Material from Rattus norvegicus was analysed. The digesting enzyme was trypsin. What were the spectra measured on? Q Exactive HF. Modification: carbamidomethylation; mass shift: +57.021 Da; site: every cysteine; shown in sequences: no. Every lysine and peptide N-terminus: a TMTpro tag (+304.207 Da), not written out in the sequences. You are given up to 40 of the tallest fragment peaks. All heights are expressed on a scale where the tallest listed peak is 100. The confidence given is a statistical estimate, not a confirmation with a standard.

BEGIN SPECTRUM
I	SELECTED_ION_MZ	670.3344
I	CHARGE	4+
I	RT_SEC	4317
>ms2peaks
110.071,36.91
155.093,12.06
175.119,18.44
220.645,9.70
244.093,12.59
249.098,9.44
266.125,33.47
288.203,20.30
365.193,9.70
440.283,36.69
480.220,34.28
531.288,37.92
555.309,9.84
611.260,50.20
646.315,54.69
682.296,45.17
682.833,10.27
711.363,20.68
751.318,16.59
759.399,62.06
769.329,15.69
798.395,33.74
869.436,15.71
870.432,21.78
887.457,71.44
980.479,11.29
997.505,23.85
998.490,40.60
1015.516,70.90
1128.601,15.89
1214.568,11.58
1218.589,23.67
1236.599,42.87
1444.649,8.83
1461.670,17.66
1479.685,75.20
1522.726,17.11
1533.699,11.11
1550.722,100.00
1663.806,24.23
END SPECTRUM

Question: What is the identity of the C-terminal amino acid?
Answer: Arginine (R).

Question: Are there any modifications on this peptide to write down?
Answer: No.

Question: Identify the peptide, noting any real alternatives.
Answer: HQVDMASYQDAIQQLDNELR (high, 99%)

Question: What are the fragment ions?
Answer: 1550.722 = b11, 1479.685 = b10, 887.457 = y7, 1015.516 = y8, 759.399 = y6, 646.315 = y5, 1236.599 = b8, 998.490 = y8-NH3, 531.288 = y4, 110.071 = Imm-H, 1663.806 = b12, 997.505 = y8-H2O, 1218.589 = b8-H2O, 870.432 = y7-NH3, 288.203 = y2, 175.119 = y1, 1461.670 = b10-H2O, 1522.726 = a11, 1128.601 = y9, 244.093 = int. QD, 1533.699 = b11-NH3, 682.833 = b9++

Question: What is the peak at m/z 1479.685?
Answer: The signal at m/z 1479.685 corresponds to b10, namely the first 10 residues (HQVDMASYQD), charge 1+.